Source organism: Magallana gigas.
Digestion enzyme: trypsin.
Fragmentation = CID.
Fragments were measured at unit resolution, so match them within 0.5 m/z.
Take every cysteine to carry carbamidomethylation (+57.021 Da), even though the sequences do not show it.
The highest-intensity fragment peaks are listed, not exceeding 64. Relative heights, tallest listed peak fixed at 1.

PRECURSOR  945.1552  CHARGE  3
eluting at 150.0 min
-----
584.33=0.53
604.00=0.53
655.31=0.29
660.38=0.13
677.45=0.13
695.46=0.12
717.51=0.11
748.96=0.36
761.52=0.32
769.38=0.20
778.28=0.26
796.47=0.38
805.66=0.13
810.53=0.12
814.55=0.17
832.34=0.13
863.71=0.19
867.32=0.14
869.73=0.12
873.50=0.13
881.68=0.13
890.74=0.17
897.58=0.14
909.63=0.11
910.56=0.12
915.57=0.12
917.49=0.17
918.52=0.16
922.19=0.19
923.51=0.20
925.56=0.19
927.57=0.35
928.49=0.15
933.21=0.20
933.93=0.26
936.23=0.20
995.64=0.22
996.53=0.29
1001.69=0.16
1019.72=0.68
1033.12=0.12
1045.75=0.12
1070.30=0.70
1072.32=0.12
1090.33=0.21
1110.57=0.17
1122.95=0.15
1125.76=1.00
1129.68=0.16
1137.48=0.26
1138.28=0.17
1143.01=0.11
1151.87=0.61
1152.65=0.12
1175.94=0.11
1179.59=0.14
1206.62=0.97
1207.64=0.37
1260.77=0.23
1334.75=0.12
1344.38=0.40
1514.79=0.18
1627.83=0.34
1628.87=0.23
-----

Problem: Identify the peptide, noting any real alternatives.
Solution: SLLSMYTPSQASTFLPIVQNAPNPEK - secure

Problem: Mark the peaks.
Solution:
1125.76,b21++
1206.62,y11+
1070.30,y20++
1019.72,y19++
1151.87,y21++
584.33,y5+
604.00,y11++
1344.38,b25++
796.47,b7+
1207.64,y11+ M+1
748.96,b14-H2O++
927.57,y17++
1627.83,b15+
996.53,y9+
655.31,y6+
1628.87,b15+ M+1
1260.77,y23++
1090.33,b20++
769.38,y7+
863.71,y16++
1514.79,b14+
814.55,b15++
1179.59,b11+
897.58,y8+
805.66,b15-H2O++
660.38,y12++
677.45,b6-H2O+
910.56,b17-H2O++
695.46,b6+
1033.12,b19++

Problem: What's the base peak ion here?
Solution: m/z 1125.76: b21++, the first 21 residues (SLLSMYTPSQASTFLPIVQNA), charge 2+.

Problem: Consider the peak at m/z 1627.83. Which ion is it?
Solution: m/z 1627.83 is due to b15+, that is, the first 15 residues (SLLSMYTPSQASTFL), charge 1+.